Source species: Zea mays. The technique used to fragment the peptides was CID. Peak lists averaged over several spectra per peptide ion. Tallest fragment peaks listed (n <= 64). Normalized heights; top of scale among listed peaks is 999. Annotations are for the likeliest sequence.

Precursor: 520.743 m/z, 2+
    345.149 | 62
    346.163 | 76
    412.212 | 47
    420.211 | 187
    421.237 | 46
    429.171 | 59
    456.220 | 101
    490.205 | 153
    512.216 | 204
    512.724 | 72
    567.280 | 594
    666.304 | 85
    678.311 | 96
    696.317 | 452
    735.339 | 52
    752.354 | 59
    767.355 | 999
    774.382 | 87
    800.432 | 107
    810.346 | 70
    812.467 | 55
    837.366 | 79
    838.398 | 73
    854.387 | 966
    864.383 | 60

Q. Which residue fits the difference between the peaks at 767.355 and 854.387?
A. The residue mass of serine (S) is 87.032, which matches the gap of 87.032.

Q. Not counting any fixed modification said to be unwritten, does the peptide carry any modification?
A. No modification to report.

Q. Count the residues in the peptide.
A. 9 residues long.

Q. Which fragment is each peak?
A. 345.149 (b3), 346.163 (y3-17), 420.211 (y4), 512.216 (p-17^2+), 512.724 (p-17^2+ iso1), 567.280 (y5), 678.311 (y6-18), 696.317 (y6), 767.355 (y7), 837.366 (y8-17), 854.387 (y8)

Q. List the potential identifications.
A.
  WSAEFGTSR (99%)

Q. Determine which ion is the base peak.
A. Ion y7 is the peak at m/z 767.355: the last 7 residues (AEFGTSR), charge 1+.

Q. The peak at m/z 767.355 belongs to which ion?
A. The peak at m/z 767.355 comes from y7, that is, the last 7 residues (AEFGTSR), charge 1+.

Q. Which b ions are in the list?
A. b3.

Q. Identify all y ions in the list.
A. y4, y5, y6, y7 and y8.